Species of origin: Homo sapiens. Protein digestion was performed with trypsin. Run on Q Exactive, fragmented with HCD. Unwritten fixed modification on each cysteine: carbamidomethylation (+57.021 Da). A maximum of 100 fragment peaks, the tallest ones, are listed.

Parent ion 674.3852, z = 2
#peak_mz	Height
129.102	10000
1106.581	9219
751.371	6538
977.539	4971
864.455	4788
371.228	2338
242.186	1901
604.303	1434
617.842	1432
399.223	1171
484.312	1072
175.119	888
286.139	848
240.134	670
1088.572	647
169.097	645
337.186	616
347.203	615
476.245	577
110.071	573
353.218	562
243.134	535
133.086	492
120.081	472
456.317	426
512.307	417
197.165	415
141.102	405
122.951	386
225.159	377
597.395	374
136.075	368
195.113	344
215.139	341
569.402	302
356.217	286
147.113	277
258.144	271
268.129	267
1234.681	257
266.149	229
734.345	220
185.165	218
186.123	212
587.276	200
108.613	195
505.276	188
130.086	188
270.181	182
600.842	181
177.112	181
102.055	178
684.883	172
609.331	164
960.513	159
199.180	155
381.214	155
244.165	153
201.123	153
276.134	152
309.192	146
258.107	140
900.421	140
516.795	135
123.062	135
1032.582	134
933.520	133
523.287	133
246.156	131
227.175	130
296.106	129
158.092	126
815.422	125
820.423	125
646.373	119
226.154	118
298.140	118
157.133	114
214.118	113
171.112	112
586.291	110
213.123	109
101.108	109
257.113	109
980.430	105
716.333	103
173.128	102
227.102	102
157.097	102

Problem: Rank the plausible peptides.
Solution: LKELIFQETAR
Certainty: 99%
Other possibilities: nothing close

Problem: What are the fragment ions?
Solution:
  175.12 y1
  246.16 y2
  347.20 y3
  476.25 y4
  604.30 y5
  751.37 y6
  864.46 y7
  977.54 y8
  1106.58 y9
  1234.68 y10
  617.84 y10(2+)
  242.19 b2
  371.23 b3
  484.31 b4
  597.40 b5
  158.09 y1-NH3
  586.29 y5-H2O
  587.28 y5-NH3
  734.35 y6-NH3
  960.51 y8-NH3
  1088.57 y9-H2O
  609.33 y10-NH3(2+)
  225.16 b2-NH3
  353.22 b3-H2O
  456.32 a4
  569.40 a5
  199.18 int LI-CO
  215.14 int EL-CO
  227.18 int LI
  240.13 int KE-H2O
  243.13 int EL
  258.11 int QE
  258.14 int KE
  276.13 int FQ
  356.22 int ELI
  101.11 K immonium
  102.06 E immonium
  120.08 F immonium

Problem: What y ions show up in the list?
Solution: y1, y2, y3, y4, y5, y6, y7, y8, y9 and y10.

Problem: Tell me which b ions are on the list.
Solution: b2, b3, b4 and b5.

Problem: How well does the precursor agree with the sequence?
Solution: m/z calculated: 674.3852. Resulting error: 0.0 ppm.